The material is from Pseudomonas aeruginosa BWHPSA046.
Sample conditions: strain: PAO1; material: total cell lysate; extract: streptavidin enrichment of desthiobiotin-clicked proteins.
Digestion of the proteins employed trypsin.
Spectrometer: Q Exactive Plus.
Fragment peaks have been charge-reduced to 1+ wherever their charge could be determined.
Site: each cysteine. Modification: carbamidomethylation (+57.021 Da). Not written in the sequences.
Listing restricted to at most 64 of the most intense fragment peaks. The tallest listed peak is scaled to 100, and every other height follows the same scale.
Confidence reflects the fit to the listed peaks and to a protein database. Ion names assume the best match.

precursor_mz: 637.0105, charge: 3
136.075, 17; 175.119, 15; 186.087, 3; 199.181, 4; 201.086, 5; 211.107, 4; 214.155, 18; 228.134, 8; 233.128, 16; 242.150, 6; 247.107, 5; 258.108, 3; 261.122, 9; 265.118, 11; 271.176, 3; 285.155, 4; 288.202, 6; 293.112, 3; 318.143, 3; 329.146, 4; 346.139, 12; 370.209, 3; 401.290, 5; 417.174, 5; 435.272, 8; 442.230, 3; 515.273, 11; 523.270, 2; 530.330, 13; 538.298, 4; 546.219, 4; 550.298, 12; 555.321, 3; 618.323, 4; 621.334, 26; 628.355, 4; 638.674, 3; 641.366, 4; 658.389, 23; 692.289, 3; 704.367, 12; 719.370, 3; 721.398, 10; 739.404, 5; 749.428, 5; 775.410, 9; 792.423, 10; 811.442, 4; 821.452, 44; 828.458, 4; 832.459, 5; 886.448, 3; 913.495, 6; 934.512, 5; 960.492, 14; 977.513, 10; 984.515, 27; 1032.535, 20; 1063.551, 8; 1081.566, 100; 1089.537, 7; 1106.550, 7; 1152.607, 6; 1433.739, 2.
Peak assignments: none made
Top hit: not identified
Measured neutral mass: 1908.010 Da